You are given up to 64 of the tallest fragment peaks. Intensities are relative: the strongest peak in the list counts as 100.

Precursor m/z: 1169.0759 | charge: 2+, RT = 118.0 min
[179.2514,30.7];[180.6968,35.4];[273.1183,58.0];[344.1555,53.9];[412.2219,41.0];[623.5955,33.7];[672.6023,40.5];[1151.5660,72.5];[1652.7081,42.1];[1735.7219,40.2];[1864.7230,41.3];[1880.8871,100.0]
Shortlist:
- TGNALPMFYVYDSYITKPEK (possible)
Neutral mass: 2336.137 Da
Peak labels:
[179.2514,30.7] unassigned;[180.6968,35.4] unassigned;[273.1183,58.0] b(3);[344.1555,53.9] b(4);[412.2219,41.0] unassigned;[623.5955,33.7] unassigned;[672.6023,40.5] unassigned;[1151.5660,72.5] unassigned;[1652.7081,42.1] unassigned;[1735.7219,40.2] unassigned;[1864.7230,41.3] unassigned;[1880.8871,100.0] y(15)

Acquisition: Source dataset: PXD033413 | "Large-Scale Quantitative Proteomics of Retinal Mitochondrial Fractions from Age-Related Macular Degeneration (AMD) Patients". The sample analysed here came from Homo sapiens. Sample details: material: retinal pigment epithelium, organelle-enriched fraction; clinical group: early AMD (Minnesota Grading System stage 2). The sample was digested using trypsin. The measurements were made on Orbitrap Fusion Lumos.